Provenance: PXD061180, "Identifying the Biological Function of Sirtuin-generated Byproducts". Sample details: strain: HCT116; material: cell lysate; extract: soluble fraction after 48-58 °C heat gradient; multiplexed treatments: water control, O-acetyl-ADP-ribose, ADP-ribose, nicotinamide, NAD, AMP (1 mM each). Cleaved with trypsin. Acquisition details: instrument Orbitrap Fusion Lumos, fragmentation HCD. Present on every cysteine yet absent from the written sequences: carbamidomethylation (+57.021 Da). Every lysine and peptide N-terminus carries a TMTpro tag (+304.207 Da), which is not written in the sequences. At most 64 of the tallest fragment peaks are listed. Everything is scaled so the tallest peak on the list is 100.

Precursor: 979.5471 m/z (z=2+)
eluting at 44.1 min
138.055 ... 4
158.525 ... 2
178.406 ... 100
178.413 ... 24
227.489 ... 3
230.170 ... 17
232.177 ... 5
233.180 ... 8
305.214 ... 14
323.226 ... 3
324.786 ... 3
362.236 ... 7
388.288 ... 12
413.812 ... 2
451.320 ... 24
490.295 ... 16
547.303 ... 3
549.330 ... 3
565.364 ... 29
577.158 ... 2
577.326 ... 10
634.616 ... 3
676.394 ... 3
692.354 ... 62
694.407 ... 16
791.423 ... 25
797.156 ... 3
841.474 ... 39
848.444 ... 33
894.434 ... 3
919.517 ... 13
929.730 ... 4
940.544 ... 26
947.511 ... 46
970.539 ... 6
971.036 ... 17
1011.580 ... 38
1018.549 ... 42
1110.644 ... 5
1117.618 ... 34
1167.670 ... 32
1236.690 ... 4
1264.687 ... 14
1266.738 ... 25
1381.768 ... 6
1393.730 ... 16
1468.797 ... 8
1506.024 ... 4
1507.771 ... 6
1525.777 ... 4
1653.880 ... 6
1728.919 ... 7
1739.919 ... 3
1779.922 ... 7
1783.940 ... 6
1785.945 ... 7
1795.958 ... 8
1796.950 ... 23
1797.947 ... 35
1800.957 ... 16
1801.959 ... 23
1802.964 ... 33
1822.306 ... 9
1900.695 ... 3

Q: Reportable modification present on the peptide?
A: No, none.

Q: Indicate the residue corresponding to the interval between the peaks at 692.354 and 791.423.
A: The distance between the peaks is 99.069, which fits the residue mass of valine (V), 99.068.

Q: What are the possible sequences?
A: {"GQSDVGVAVFENK": "secure, 99%"}

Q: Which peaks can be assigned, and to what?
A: intact tag = 305.214; b1+ = 362.236; y1+ = 451.320; b2+ = 490.295; a3+ = 549.330; y2+ = 565.364; b3+ = 577.326; y3-H2O+ = 676.394; b4+ = 692.354; y3+ = 694.407; b5+ = 791.423; y4+ = 841.474; b6+ = 848.444; a7+ = 919.517; y5+ = 940.544; b7+ = 947.511; prec-H2O++ = 970.539; prec-NH3++ = 971.036; y6+ = 1011.580; b8+ = 1018.549; y7+ = 1110.644; b9+ = 1117.618; y8+ = 1167.670; a10+ = 1236.690; b10+ = 1264.687; y9+ = 1266.738; y10+ = 1381.768; b11+ = 1393.730; y11+ = 1468.797; b12+ = 1507.771

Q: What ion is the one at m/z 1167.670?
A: The m/z 1167.670 peak is y8+, meaning the last 8 residues (GVAVFENK), charge 1+.

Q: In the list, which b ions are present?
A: b1, b2, b3, b4, b5, b6, b7, b8, b9, b10, b11 and b12.